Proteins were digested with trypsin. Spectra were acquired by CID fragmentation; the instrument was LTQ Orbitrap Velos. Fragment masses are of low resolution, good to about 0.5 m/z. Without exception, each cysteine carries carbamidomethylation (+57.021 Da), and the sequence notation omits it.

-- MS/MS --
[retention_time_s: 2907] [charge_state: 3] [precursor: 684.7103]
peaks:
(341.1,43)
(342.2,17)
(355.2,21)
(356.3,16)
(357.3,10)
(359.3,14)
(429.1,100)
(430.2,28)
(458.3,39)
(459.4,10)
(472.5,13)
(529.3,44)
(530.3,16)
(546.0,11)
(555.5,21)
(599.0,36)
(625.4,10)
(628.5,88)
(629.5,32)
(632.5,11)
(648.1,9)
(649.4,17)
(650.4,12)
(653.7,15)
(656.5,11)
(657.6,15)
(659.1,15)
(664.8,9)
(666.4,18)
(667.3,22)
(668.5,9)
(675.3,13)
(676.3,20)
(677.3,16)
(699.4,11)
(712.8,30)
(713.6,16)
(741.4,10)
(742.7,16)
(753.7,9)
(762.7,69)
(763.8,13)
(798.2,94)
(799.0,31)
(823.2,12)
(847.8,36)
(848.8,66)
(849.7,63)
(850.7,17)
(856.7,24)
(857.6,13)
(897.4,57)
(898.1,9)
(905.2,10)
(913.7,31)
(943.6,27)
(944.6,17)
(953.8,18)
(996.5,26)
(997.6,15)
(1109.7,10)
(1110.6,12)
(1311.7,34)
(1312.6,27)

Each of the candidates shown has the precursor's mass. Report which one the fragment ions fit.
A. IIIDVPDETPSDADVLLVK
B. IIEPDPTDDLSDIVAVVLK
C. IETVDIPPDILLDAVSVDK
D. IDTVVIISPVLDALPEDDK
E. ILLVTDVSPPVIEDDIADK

Option: B; peptide: IIEPDPTDDLSDIVAVVLK. Matched b and y ion counts: 6 for A, 16 for B, 1 for C, 3 for D and 6 for E.

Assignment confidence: 99%
What each peak is:
y3: 359.3
y8^2: 429.1
y4: 458.3
y4+i: 459.4
y9^2: 472.5
y5: 529.3
y5+i: 530.3
b10^2: 555.5
b11^2: 599.0
y6: 628.5
y6+i: 629.5
b12^2: 656.5
b13^2: 712.8
y7: 741.4
b14^2: 762.7
b15^2: 798.2
b16^2: 847.8
y16^2: 848.8
y8: 856.7
y8+i: 857.6
b17^2: 897.4
y17^2: 913.7
y9: 943.6
y9+i: 944.6
b18^2: 953.8
b9: 996.5
b9+i: 997.6
b10: 1109.7
b12: 1311.7
b12+i: 1312.6